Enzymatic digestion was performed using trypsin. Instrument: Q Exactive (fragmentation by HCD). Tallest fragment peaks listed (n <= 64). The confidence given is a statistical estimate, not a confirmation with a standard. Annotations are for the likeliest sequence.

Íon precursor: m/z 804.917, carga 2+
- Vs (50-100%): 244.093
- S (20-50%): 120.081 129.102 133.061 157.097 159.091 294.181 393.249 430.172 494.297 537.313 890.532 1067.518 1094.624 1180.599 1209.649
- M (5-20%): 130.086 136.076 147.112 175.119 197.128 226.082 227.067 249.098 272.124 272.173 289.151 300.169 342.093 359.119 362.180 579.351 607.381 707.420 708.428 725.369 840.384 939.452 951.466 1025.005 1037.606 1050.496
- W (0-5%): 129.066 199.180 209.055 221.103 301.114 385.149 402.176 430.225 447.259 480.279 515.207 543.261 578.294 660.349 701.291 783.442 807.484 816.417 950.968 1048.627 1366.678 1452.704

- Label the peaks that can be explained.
  147.112: y1
294.181: y2
393.249: y3
494.297: y4
607.381: y5
890.532: y8
1037.606: y9
1094.624: y10
1209.649: y11
157.097: b2
272.124: b3
515.207: b5
130.086: y1-NH3
660.349: y12-H2O++
701.291: b7-H2O
129.102: a2
301.114: int. QDG
359.119: int. DQD
120.081: Imm-F

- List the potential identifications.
  1) GVDQDGFSPVLTVFK (confidence 0.99)

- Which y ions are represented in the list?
  y1, y2, y3, y4, y5, y8, y9, y10 and y11.